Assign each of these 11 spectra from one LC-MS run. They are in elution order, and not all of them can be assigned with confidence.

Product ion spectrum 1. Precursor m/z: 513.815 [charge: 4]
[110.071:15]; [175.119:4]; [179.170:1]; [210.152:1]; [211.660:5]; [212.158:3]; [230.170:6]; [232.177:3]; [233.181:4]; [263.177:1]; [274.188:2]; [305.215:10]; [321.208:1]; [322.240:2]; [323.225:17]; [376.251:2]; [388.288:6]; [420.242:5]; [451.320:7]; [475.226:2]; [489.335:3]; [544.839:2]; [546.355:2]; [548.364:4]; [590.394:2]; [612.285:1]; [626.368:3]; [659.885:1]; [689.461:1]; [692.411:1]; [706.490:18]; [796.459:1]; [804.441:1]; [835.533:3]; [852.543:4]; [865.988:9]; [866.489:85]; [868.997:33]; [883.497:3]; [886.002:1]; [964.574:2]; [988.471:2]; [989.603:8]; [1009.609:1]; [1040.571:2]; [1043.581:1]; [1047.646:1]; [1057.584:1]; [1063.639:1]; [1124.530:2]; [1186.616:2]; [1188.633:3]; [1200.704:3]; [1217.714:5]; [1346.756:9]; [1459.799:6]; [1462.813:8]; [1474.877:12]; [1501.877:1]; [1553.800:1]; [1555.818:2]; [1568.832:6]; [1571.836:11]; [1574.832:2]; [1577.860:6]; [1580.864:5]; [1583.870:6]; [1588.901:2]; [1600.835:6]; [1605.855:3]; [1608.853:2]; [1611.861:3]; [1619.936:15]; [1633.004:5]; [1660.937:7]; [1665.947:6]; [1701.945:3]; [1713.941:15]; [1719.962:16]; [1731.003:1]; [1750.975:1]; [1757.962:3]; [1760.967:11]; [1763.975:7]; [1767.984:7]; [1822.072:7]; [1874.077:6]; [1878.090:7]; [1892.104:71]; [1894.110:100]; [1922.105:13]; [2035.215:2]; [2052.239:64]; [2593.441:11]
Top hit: [TMTpro]-DK[TMTpro]HVEEVRK[TMTpro] 0.90
Intensity explained: 21%
Fragment annotation:
110.071 → Imm-H
305.215 → cleaved tag
420.242 → b1
451.320 → y1
544.839 → b4²⁺
590.394 → y2-NH3
689.461 → y3-NH3
706.490 → y3
835.533 → y4
852.543 → b2
964.574 → y5
989.603 → b3
1063.639 → y6
1200.704 → y7
1217.714 → b5
1346.756 → b6
1633.004 → y8
2052.239 → parent

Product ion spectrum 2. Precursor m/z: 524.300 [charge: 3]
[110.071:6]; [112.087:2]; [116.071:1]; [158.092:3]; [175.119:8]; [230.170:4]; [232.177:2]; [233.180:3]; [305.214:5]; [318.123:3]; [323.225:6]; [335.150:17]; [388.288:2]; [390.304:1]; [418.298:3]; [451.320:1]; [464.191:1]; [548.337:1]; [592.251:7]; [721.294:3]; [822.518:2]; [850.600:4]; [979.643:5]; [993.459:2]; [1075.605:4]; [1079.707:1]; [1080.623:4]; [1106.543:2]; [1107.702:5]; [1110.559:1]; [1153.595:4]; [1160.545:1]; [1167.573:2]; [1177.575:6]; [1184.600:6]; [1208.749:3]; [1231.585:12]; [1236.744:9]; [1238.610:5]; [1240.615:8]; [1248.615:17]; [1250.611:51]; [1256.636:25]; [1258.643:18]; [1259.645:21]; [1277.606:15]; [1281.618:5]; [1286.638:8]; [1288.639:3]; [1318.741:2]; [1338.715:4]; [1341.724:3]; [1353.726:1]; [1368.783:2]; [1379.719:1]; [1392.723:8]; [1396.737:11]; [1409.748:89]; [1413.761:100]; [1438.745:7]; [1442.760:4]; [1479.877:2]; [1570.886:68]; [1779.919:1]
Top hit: [TMTpro]-LK[TMTpro]EQEC[Carbamidomethyl]R 0.90
Intensity explained: 24%
Fragment annotation:
112.087 → Imm-R-NH3
158.092 → y1-NH3
175.119 → y1
305.214 → cleaved tag
318.123 → y2-NH3
335.150 → y2
390.304 → a1
418.298 → b1
464.191 → y3
592.251 → y4
721.294 → y5
850.600 → b2
979.643 → b3
1079.707 → a4
1107.702 → b4
1153.595 → y6
1208.749 → a5
1236.744 → b5
1570.886 → parent

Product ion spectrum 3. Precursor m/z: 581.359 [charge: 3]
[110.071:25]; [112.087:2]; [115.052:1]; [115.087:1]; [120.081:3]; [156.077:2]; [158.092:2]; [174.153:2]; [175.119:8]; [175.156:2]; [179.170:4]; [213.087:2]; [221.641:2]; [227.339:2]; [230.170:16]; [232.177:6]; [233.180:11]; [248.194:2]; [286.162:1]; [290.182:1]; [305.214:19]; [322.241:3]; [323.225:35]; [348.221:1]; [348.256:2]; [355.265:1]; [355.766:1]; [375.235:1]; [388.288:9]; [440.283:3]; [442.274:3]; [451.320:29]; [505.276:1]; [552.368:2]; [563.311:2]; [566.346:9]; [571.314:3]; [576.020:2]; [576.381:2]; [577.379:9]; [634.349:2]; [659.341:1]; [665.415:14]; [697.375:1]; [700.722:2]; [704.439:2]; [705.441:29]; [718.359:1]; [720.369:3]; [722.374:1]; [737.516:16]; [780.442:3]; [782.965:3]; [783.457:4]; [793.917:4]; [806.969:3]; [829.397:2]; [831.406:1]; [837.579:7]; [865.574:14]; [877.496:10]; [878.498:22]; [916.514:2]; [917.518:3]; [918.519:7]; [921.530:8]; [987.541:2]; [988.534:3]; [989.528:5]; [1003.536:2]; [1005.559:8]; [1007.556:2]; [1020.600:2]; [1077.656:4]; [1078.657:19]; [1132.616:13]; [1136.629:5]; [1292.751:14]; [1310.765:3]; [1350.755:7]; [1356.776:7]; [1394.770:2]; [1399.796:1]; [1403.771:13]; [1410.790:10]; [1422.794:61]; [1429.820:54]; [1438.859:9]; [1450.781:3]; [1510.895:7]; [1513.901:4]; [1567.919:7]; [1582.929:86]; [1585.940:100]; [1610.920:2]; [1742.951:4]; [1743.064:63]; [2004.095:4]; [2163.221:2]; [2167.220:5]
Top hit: [TMTpro]-K[TMTpro]QPDVDK[TMTpro] 0.90
Intensity explained: 15%
Fragment annotation:
305.214 → cleaved tag
451.320 → y1
566.346 → y2
665.415 → y3
737.516 → b1
780.442 → y4
837.579 → a2
865.574 → b2
877.496 → y5
987.541 → y6-H2O
988.534 → y6-NH3
1005.559 → y6
1077.656 → b4

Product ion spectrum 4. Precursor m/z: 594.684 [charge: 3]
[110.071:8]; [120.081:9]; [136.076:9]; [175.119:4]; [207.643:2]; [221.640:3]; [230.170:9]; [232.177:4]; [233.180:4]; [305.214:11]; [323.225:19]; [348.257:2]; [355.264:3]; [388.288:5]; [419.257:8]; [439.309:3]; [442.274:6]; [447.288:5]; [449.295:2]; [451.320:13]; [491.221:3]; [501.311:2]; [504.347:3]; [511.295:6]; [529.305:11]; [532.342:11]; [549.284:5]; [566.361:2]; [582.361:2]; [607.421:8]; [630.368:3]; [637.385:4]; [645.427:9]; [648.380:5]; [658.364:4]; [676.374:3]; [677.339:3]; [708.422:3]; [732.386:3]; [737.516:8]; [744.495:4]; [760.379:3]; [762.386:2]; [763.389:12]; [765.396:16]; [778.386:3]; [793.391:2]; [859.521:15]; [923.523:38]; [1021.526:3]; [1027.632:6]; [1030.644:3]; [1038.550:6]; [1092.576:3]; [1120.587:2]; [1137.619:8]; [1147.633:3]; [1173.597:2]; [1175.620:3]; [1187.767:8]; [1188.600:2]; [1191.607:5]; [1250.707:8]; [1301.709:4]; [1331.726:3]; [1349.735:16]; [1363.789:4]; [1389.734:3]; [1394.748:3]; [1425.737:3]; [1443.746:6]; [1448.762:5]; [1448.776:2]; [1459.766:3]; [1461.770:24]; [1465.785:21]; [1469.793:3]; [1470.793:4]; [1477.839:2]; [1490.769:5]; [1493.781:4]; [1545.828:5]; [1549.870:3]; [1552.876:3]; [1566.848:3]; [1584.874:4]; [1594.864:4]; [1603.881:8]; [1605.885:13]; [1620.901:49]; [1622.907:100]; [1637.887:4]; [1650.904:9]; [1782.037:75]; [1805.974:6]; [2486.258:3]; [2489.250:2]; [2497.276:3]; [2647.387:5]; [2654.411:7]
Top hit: [TMTpro]-ALRVDNAASEK[TMTpro] 0.80; else another sequence or form 0.20
Fragment annotation:
305.214 → cleaved tag
323.225 → b3²⁺
348.257 → a1
451.320 → y1
645.427 → b3
744.495 → b4
859.521 → b5
923.523 → y6
1021.526 → y7-NH3
1038.550 → y7
1120.587 → y8-NH3
1137.619 → y8
1331.726 → b10
1782.037 → parent

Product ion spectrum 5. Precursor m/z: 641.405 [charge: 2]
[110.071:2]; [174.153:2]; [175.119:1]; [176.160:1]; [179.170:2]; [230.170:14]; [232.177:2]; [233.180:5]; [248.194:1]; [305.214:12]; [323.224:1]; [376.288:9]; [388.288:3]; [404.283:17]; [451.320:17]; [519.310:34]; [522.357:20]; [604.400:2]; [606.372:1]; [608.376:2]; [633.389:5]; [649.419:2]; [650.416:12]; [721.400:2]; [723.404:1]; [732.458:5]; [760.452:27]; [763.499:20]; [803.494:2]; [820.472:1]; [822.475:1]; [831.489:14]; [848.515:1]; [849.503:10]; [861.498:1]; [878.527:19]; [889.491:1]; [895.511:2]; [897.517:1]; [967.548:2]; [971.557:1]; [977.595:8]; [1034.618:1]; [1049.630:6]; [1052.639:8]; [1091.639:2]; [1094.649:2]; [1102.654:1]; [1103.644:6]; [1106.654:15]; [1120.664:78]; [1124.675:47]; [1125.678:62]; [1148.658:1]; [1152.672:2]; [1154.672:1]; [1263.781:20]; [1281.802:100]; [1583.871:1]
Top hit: [TMTpro]-VDLAGAK[TMTpro] 0.95
Intensity explained: 49%
Fragment annotation:
305.214 → cleaved tag
376.288 → a1
404.283 → b1
451.320 → y1
519.310 → b2
522.357 → y2
604.400 → a3
633.389 → y4-NH3
650.416 → y4
732.458 → a5
760.452 → b5
763.499 → y5
803.494 → a6
831.489 → b6
861.498 → y6-NH3
878.527 → y6
1281.802 → parent

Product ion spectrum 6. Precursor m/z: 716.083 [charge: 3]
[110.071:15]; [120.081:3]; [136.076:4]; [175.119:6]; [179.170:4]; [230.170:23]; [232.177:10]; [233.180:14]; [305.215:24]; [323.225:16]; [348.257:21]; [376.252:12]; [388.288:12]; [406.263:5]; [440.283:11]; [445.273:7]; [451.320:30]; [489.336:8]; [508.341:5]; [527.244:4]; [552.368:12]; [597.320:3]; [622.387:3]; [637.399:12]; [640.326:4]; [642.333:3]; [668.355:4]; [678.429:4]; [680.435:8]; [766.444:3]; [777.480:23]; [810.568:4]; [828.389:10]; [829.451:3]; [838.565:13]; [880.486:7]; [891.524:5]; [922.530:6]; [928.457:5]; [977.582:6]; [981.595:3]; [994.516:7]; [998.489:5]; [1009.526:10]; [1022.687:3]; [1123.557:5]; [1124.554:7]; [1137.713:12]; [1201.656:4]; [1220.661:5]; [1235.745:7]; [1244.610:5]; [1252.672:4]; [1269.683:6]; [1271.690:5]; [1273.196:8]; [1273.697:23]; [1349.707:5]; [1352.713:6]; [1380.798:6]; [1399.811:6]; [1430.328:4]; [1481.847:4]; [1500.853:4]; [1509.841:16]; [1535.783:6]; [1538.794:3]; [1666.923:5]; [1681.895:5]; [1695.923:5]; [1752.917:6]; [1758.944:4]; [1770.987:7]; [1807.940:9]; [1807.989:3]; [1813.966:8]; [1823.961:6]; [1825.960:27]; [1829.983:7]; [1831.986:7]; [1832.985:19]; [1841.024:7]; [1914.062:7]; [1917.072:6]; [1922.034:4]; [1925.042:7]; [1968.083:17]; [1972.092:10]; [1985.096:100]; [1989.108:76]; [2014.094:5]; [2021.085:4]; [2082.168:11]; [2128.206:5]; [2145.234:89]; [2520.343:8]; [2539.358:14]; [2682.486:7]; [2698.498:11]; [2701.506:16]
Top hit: [TMTpro]-AITK[TMTpro]DENEWK[TMTpro] 0.99
Intensity explained: 18%
Fragment annotation:
305.215 → cleaved tag
348.257 → a1
376.252 → b1
451.320 → y1
489.336 → b2
637.399 → y2
766.444 → y3
829.451 → y8²⁺
880.486 → y4
1009.526 → y5
1022.687 → b4
1124.554 → y6
1137.713 → b5
1380.798 → b7
1481.847 → a8
1509.841 → b8
1695.923 → b9
1770.987 → y9

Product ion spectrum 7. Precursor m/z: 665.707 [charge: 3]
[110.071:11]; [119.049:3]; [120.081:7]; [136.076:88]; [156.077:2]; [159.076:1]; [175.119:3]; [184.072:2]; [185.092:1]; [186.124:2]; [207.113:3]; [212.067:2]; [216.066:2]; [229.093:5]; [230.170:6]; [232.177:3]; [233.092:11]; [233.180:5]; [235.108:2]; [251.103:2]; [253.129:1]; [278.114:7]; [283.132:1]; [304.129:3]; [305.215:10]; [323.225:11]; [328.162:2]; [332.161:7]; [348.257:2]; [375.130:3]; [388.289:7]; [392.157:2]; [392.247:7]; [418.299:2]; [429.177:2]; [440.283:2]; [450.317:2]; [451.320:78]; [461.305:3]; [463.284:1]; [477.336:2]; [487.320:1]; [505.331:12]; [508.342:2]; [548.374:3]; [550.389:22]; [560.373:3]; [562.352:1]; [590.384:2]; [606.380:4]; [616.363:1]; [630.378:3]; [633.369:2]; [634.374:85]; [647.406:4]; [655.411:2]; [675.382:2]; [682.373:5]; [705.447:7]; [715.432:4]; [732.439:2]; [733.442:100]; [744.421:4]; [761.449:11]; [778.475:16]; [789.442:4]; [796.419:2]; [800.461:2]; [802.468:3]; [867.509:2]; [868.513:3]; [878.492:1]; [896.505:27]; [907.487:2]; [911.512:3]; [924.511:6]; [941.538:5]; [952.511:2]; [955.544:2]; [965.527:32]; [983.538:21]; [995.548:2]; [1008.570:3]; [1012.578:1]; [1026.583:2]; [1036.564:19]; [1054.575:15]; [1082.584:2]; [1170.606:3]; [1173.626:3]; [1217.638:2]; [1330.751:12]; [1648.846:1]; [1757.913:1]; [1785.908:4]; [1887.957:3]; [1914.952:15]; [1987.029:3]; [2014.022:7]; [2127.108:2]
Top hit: [TMTpro]-SIEVYSAYNNVK[TMTpro] 0.99
Intensity explained: 76%
Fragment annotation:
136.076 → Imm-Y
159.076 → int. SA
207.113 → int. AY-CO
229.093 → int. NN
233.092 → int. YS-H2O
235.108 → int. AY
251.103 → int. YS
278.114 → int. YN
305.215 → cleaved tag
328.162 → int. NNV
392.157 → int. YNN
392.247 → b1
451.320 → y1
477.336 → a2
487.320 → b2-H2O
505.331 → b2
550.389 → y2
606.380 → a3
616.363 → b3-H2O
634.374 → b3
647.406 → y3-NH3
705.447 → a4
715.432 → b4-H2O
733.442 → b4
761.449 → y4-NH3
778.475 → y4
868.513 → a5
878.492 → b5-H2O
896.505 → b5
924.511 → y5-NH3
941.538 → y5
955.544 → a6
965.527 → b6-H2O
983.538 → b6
995.548 → y6-NH3
1012.578 → y6
1026.583 → a7
1036.564 → b7-H2O
1054.575 → b7
1082.584 → y7-NH3
1217.638 → b8

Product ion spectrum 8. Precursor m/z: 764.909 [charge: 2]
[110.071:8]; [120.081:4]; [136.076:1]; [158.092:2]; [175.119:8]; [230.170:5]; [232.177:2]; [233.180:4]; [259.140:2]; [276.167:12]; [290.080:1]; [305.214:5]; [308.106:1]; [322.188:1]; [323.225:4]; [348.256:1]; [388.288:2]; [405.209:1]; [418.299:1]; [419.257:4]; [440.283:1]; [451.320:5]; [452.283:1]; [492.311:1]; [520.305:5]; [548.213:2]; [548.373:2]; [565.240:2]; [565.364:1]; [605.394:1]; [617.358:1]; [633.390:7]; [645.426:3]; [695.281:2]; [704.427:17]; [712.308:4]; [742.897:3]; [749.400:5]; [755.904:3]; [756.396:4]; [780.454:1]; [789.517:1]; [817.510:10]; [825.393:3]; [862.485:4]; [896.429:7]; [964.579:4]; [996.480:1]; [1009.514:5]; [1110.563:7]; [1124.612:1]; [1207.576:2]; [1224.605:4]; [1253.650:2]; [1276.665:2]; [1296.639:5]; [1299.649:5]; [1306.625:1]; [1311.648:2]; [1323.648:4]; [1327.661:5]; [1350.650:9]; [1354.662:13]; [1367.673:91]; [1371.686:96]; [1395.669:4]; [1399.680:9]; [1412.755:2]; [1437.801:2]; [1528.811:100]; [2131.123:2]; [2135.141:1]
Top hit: [TMTpro]-NTIAIFC[Carbamidomethyl]ETR 0.99
Intensity explained: 42%
Fragment annotation:
120.081 → Imm-F
158.092 → y1-NH3
175.119 → y1
259.140 → y2-NH3
276.167 → y2
305.214 → cleaved tag
405.209 → y3
419.257 → b1
492.311 → a2
520.305 → b2
548.213 → y4-NH3
565.240 → y4
605.394 → a3
633.390 → b3
695.281 → y5-NH3
704.427 → b4
712.308 → y5
755.904 → parent-H2O²⁺
756.396 → parent-NH3²⁺
789.517 → a5
817.510 → b5
825.393 → y6
896.429 → y7
964.579 → b6
1009.514 → y8
1110.563 → y9
1124.612 → b7
1253.650 → b8
1528.811 → parent

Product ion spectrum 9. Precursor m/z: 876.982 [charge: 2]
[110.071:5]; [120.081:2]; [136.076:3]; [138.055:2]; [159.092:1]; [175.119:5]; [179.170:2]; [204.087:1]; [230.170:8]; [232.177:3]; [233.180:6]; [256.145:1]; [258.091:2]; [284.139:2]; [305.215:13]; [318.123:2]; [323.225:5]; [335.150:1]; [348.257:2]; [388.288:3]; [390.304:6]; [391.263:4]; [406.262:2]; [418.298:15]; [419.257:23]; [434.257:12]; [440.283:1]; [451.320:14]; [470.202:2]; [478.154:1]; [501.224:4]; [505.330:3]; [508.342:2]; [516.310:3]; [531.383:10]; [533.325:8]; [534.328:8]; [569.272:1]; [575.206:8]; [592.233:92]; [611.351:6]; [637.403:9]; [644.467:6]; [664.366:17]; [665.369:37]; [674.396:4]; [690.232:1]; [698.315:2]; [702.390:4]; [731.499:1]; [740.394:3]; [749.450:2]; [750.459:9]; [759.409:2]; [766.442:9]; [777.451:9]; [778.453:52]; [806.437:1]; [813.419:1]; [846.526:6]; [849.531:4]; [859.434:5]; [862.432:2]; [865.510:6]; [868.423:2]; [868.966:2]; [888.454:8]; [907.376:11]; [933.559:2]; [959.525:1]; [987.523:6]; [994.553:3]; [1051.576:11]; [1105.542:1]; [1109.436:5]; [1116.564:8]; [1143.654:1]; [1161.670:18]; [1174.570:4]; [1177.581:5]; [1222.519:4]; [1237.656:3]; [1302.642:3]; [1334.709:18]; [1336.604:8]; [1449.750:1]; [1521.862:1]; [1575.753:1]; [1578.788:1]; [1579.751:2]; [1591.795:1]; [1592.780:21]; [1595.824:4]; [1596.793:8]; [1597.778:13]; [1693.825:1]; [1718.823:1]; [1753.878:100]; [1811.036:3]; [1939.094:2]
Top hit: [TMTpro]-NPWGEVEWK[TMTpro] 0.99
Intensity explained: 20%
Fragment annotation:
159.092 → Imm-W
305.215 → cleaved tag
391.263 → a1
419.257 → b1
451.320 → y1
516.310 → b2
637.403 → y2
674.396 → a3
702.390 → b3
759.409 → b4
766.442 → y3
865.510 → y4
888.454 → b5
959.525 → a6
987.523 → b6
994.553 → y5
1051.576 → y6
1116.564 → b7
1237.656 → y7
1302.642 → b8
1334.709 → y8

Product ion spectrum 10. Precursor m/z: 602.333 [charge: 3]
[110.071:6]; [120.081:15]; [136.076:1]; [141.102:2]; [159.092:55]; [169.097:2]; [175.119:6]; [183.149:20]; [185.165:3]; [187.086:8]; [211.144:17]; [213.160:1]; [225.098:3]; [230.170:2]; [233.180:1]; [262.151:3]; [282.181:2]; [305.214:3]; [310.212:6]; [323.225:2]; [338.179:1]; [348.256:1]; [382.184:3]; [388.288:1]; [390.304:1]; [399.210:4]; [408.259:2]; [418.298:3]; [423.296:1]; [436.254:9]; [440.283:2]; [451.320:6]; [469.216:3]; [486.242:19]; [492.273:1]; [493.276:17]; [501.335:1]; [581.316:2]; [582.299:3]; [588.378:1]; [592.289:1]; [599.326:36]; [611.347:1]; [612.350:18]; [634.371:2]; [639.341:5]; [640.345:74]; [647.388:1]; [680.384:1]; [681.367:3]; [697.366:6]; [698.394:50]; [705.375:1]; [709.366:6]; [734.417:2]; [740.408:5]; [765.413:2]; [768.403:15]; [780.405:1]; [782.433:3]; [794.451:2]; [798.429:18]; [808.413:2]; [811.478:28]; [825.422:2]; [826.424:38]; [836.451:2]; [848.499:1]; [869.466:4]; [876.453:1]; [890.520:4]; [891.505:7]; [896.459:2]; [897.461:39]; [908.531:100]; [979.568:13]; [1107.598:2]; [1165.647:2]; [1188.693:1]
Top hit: [TMTpro]-MGFWAPLVLSHSR 0.99
Intensity explained: 87%
Fragment annotation:
110.071 → Imm-H
120.081 → Imm-F
141.102 → int. AP-CO
159.092 → Imm-W
169.097 → int. AP
175.119 → y1
183.149 → int. PL-CO
185.165 → int. LV-CO
211.144 → int. PL
213.160 → int. LV
225.098 → int. SH
262.151 → y2
282.181 → int. APL
305.214 → cleaved tag
310.212 → int. PLV
382.184 → y3-NH3
399.210 → y3
408.259 → a1
423.296 → int. PLVL
436.254 → b1
469.216 → y4-NH3
486.242 → y4
493.276 → b2
581.316 → y5-H2O
582.299 → y5-NH3
599.326 → y5
612.350 → a3
640.345 → b3
647.388 → int. PLVLSH
680.384 → y6-H2O
681.367 → y6-NH3
698.394 → y6
794.451 → y7-NH3
798.429 → a4
808.413 → b4-H2O
811.478 → y7
826.424 → b4
869.466 → a5
890.520 → y8-H2O
891.505 → y8-NH3
897.461 → b5
908.531 → y8
979.568 → y9
1107.598 → b7
1165.647 → y10

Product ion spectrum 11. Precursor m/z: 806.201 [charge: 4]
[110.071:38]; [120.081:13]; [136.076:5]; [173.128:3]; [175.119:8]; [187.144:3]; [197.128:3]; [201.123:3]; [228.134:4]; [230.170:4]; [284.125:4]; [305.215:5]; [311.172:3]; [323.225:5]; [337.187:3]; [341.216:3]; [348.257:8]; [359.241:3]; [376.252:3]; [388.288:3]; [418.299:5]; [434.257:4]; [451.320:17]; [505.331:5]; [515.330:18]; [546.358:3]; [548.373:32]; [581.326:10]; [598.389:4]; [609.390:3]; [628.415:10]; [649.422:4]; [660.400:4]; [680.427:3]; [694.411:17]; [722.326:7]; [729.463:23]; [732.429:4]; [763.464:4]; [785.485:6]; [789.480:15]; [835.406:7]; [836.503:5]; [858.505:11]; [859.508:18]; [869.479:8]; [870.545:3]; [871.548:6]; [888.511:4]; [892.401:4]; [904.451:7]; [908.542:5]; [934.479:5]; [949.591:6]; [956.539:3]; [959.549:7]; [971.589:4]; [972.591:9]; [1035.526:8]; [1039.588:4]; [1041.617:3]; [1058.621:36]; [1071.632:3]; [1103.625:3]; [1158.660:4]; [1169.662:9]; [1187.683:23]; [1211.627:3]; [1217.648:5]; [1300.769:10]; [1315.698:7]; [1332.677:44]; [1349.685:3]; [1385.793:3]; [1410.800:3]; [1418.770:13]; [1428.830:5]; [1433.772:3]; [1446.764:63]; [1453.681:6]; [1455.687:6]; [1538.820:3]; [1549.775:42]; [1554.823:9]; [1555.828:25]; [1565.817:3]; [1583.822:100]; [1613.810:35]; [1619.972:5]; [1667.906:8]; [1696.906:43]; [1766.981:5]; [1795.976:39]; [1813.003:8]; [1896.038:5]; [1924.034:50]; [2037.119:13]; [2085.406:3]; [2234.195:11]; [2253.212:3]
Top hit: [TMTpro]-EFLLTGHDDLHLVQIQSLETLGVLAR 0.99
Intensity explained: 27%
Fragment annotation:
110.071 → Imm-H
120.081 → Imm-F
175.119 → y1
305.215 → cleaved tag
341.216 → int. LVQ
359.241 → y3
434.257 → b1
515.330 → y5
581.326 → b2
628.415 → y6
694.411 → b3
729.463 → y7
789.480 → b4-H2O
858.505 → y8
908.542 → b5
971.589 → y9
1058.621 → y10
1169.662 → y11-NH3
1217.648 → b8
1332.677 → b9
1410.800 → y13-NH3
2234.195 → b17-NH3

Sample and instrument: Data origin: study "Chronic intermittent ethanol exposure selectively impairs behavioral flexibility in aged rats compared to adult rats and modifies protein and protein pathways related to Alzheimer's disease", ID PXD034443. The specimen is from Rattus norvegicus. The sample: material: hippocampus; time: aged (70 weeks old at start); tmt mix: ethanol gavage and water gavage rats; fraction: 6. Enzyme: trypsin. Note that the instrument was Q Exactive HF.